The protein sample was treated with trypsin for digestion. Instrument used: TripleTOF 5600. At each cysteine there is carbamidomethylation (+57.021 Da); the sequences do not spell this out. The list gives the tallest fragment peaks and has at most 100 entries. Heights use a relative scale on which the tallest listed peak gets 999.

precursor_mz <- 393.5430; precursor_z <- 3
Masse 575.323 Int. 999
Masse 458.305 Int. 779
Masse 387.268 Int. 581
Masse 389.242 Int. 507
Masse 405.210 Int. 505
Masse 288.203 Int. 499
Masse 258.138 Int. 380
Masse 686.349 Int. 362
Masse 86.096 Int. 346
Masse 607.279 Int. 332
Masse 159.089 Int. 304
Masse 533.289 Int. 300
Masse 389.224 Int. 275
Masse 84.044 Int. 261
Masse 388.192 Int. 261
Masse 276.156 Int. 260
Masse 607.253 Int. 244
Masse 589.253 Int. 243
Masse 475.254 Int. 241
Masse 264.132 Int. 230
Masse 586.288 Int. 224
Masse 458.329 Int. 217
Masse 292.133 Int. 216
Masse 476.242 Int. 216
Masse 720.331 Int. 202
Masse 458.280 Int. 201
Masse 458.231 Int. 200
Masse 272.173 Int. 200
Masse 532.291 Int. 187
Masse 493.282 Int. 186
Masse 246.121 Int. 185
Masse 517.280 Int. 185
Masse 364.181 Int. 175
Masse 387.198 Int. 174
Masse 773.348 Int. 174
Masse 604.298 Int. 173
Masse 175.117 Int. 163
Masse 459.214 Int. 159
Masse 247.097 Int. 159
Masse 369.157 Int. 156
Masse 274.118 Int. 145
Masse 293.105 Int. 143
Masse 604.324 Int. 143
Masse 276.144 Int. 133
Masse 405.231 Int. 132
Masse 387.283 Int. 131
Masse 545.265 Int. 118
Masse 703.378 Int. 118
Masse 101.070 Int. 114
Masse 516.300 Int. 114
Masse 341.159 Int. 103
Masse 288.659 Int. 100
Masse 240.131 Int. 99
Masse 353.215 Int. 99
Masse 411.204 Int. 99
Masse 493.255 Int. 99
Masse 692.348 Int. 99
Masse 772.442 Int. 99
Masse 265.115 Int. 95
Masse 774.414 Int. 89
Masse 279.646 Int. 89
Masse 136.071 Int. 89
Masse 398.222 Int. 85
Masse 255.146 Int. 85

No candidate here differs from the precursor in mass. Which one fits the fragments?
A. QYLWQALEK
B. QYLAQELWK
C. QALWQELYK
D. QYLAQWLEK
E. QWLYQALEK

D = QYLAQWLEK. The counts of b and y ions that match are 5 for A, 7 for B, 0 for C, 9 for D and 2 for E.

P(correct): 99%
Fragment matches:
575.323 → y4
389.242 → y3
405.210 → b3
686.349 → y5-17
86.096 → imm L/I
84.044 → imm E-18
388.192 → b3-17
276.156 → y2
264.132 → a2
586.288 → b5-18
292.133 → b2
476.242 → b4
458.231 → b4-18
517.280 → y8-17^2
387.198 → b3-18
773.348 → b6-17
604.298 → b5
274.118 → b2-18
703.378 → y5
101.070 → a1
774.414 → y6
279.646 → y4-17^2